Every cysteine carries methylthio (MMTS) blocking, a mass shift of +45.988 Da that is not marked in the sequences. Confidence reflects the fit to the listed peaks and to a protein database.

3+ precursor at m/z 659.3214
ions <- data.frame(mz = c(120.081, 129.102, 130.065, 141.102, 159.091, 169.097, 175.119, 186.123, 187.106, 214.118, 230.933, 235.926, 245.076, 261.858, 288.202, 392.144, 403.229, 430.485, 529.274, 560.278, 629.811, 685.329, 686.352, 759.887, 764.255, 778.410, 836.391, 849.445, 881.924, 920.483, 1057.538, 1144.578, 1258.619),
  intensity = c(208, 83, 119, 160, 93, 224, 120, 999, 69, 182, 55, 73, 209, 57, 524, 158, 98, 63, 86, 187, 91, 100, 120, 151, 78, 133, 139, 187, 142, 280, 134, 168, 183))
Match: NVDEFLNSHAAFLDDLR
Match probability: 0.99
Alternatives: -
Mods: none
Formula: C87H130N24O29
Calculated mass: 1974.9436 Da
Intensity explained: 74%
Protein's organism: Marchantia polymorpha
Assignments:
- 175.119: y1
- 288.202: y2
- 403.229: y3
- 778.410: y6
- 849.445: y7
- 920.483: y8
- 1057.538: y9
- 529.274: y9^2+
- 1144.578: y10
- 1258.619: y11
- 629.811: y11^2+
- 686.352: y12^2+
- 759.887: y13^2+
- 881.924: y15^2+
- 214.118: b2
- 186.123: a2
- 245.076: internal DE
- 392.144: internal DEF
- 120.081: imm F

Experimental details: This one is from Marchantia polymorpha. Digested with trypsin. Recorded with HCD fragmentation (instrument: Orbitrap Exploris 480).